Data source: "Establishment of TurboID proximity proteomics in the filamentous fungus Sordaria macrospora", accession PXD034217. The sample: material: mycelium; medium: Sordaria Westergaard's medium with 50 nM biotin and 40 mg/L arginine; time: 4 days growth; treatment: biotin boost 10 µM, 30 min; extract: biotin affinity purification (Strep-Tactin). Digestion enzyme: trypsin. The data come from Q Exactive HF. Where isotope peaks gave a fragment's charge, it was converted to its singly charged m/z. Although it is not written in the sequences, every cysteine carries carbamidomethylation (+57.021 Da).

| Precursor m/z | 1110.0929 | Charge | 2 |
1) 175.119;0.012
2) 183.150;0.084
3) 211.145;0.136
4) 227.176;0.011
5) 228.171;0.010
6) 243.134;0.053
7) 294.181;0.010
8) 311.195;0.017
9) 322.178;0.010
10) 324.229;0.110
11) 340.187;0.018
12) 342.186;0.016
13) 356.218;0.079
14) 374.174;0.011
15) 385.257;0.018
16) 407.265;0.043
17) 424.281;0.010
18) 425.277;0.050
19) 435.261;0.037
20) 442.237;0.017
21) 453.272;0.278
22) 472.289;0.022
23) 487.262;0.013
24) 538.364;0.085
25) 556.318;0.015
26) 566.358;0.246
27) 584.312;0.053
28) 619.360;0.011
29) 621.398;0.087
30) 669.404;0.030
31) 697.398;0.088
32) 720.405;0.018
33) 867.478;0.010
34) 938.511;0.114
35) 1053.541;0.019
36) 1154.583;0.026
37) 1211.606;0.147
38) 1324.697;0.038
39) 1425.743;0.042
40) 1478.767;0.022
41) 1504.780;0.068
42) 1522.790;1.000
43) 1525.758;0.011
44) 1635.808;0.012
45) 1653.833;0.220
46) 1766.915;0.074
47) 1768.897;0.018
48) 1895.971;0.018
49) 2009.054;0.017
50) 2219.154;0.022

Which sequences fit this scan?
PLLELMPTLGTDAFTFSPIR
Reliability: 99%

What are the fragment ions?
175.119 = y1, 183.150 = a2, 211.145 = b2, 227.176 = int LL, 243.134 = int LE, 324.229 = b3, 342.186 = int LMP, 356.218 = int LLE, 374.174 = int ELM, 385.257 = y3, 425.277 = a4, 435.261 = b4-H2O, 453.272 = b4, 472.289 = y4, 487.262 = int LELM, 538.364 = a5, 566.358 = b5, 619.360 = y5, 669.404 = a6, 697.398 = b6, 720.405 = y6, 867.478 = y7, 938.511 = y8, 1053.541 = y9, 1154.583 = y10, 1211.606 = y11, 1324.697 = y12, 1425.743 = y13, 1504.780 = y14-H2O, 1522.790 = y14, 1635.808 = y15-H2O, 1653.833 = y15, 1766.915 = y16, 1895.971 = y17, 2009.054 = y18

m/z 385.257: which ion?
Peak at m/z 385.257, assigned y3: the last 3 residues (PIR), charge 1+.

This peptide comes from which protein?
Thiazole biosynthetic enzyme (SMACR_06409, A0A8S8ZIK3), residues 41 to 60.